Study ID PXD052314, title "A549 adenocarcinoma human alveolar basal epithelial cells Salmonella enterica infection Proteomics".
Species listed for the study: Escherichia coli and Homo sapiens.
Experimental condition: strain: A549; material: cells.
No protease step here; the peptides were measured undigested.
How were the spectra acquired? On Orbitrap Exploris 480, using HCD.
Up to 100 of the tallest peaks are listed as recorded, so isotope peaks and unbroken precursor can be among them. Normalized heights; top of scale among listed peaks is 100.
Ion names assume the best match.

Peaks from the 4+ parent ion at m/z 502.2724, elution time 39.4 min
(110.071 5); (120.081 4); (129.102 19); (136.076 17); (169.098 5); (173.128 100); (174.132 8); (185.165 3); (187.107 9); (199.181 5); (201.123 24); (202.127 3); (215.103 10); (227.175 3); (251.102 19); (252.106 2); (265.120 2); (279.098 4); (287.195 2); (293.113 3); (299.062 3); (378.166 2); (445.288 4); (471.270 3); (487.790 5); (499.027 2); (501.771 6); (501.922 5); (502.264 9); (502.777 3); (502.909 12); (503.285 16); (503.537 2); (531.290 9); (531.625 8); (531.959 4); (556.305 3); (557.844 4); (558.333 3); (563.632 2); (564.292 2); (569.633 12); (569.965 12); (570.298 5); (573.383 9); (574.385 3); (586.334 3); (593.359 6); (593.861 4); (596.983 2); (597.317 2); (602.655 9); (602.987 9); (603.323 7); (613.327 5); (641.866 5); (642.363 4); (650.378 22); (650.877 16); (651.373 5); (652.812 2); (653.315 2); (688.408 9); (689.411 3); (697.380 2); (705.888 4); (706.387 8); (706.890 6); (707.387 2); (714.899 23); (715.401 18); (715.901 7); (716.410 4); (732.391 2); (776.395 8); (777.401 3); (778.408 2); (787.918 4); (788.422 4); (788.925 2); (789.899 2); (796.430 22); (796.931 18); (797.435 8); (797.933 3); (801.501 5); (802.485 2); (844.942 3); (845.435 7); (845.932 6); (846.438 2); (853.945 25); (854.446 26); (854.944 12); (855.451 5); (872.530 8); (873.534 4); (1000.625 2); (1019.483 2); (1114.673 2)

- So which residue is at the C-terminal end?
  It is lysine (K).

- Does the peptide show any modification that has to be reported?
  The answer is no.

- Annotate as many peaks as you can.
  129.102 (y1-H2O), 136.076 (immonium Y), 173.128 (a2), 174.132 (a2 13C), 187.107 (internal VD-CO), 201.123 (b2), 202.127 (b2 13C), 215.103 (internal VD), 251.102 (internal DY-CO), 252.106 (internal DY-CO 13C), 265.120 (internal YE-CO), 279.098 (internal DY), 287.195 (y5++), 293.113 (internal YE), 378.166 (internal VDY), 445.288 (y4), 471.270 (internal DKAR), 531.290 (y14+++), 531.625 (y14+++ 13C), 531.959 (y14+++ 13C2), 569.633 (y15+++), 569.965 (y15+++ 13C), 570.298 (y15+++ 13C2), 573.383 (y5), 574.385 (y5 13C), 593.359 (y11++), 593.861 (y11++ 13C), 596.983 (b16+++), 597.317 (b16+++ 13C), 602.655 (y16+++), 602.987 (y16+++ 13C), 603.323 (y16+++ 13C2), 641.866 (y12-NH3++), 642.363 (y12-NH3++ 13C), 650.378 (y12++), 650.877 (y12++ 13C), 651.373 (y12++ 13C2), 688.408 (y6), 689.411 (y6 13C), 705.888 (y13-H2O++), 706.387 (y13-NH3++), 706.890 (y13-NH3++ 13C), 707.387 (y13-NH3++ 13C2), 714.899 (y13++), 715.401 (y13++ 13C), 715.901 (y13++ 13C2), 787.918 (y14-NH3++), 788.422 (y14-NH3++ 13C), 788.925 (y14-NH3++ 13C2), 796.430 (y14++), 796.931 (y14++ 13C), 797.435 (y14++ 13C2), 797.933 (y14++ 13C3), 801.501 (y7), 844.942 (y15-H2O++), 845.435 (y15-NH3++), 845.932 (y15-NH3++ 13C), 846.438 (y15-NH3++ 13C2), 853.945 (y15++), 854.446 (y15++ 13C), 854.944 (y15++ 13C2), 855.451 (y15++ 13C3), 872.530 (y8), 873.534 (y8 13C), 1000.625 (y9), 1114.673 (y10)

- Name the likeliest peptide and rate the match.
  SLVDYENANKALDKARAK
ID confidence: 99%

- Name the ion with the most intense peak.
  Assignment for m/z 173.128: a2, i.e. the first 2 residues (SL), charge 1+, minus CO.

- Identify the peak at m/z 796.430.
  What appears at m/z 796.430 is y14++, namely the last 14 residues (YENANKALDKARAK), charge 2+.

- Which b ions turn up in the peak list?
  b2 and b16.

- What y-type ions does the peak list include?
  y4, y5, y6, y7, y8, y9, y10, y11, y12, y13, y14, y15 and y16.